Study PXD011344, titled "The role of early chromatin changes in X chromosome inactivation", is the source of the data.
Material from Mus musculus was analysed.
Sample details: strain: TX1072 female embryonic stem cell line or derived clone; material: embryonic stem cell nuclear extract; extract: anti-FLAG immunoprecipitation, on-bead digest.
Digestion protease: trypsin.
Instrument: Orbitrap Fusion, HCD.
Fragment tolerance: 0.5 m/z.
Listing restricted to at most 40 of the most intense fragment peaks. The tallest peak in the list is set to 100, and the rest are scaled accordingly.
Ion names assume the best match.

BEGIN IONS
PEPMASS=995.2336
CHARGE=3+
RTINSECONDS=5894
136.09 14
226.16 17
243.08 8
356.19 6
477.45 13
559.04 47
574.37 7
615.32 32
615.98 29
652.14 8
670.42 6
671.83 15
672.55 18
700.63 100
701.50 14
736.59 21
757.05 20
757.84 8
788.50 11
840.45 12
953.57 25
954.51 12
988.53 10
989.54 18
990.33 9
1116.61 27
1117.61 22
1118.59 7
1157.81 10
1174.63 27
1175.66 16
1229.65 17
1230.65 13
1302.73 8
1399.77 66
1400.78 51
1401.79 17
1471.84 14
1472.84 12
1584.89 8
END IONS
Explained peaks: 574.37: y5, 788.50: y7, 988.53: y9, 1117.61: y10, 1174.63: y11, 1302.73: y12, 652.14: y12++, 1399.77: y13, 700.63: y13++, 757.05: y14++, 1157.81: y21++, 840.45: b8, 953.57: b9, 477.45: b9++, 1116.61: b10, 559.04: b10++, 1229.65: b11, 615.32: b11++, 1471.84: b13, 736.59: b13++, 1584.89: b14, 671.83: b12++ or y18-H2O+++, 136.09: immonium Y, 954.51: b9 isotope, 1118.59: y10 isotope, 1175.66: y11 isotope, 1230.65: b11 isotope, 1400.78: y13 isotope, 1472.84: b13 isotope
Best match: GLVREDAVLYLLEIPKGETVTILAQSR [99%]
Elemental formula: C134H227N35O41
Theoretical neutral mass: 2982.6754 Da
Matched intensity: 81%
Backbone bonds with an ion: 13 of 26
Organism: Mus musculus
Precursor neutral mass: 2982.679 Da
Stretches of unproven order: G1-D6, A7-V8, L12-E13, T19-V20, T21-I22, L23-R27